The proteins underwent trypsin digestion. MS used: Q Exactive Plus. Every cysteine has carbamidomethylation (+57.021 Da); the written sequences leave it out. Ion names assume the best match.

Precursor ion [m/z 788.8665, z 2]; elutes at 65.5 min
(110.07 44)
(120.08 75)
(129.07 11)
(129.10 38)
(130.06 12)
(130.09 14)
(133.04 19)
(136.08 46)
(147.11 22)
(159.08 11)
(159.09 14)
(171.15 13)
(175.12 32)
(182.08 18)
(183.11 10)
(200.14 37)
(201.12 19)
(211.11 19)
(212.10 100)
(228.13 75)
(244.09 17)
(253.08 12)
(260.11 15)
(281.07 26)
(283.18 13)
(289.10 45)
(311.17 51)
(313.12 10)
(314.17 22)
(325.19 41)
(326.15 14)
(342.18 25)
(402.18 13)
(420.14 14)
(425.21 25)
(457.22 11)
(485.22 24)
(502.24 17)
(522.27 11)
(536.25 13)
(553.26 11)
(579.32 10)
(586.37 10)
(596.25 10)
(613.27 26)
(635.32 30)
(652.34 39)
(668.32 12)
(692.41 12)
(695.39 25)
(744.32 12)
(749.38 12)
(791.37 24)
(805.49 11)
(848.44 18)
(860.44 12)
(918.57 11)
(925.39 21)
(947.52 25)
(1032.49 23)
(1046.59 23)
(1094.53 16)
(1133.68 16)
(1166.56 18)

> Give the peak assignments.
133.04	immonium C(cam)
136.08	immonium Y
182.08	y1
200.14	a2
211.11	b2-NH3
228.13	b2
311.17	int. PNV
313.12	y2
325.19	int. LNP
326.15	int. NPN
342.18	b3
402.18	int. LCQ
420.14	int. CQM
425.21	int. NPNV
485.22	int. PNLC
522.27	int. PNVPN
536.25	b5-NH3
613.27	int. PNLCQ
635.32	b6-NH3
652.34	b6
744.32	int. PNLCQM
925.39	y7

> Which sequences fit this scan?
* NLNPNVPNLCQMY [99%]

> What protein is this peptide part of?
Sperm acrosome associated 3 (SPACA3, A0AC11C1N0), residues 101 to 113 (not unique: other genes encoding it, 2).

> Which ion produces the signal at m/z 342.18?
You are looking at b3 at m/z 342.18, which corresponds to the first 3 residues (NLN), charge 1+.

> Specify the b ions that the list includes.
b2, b3 and b6.

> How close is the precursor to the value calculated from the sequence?
The m/z calculates to 788.8660, so the error is +0.7 ppm.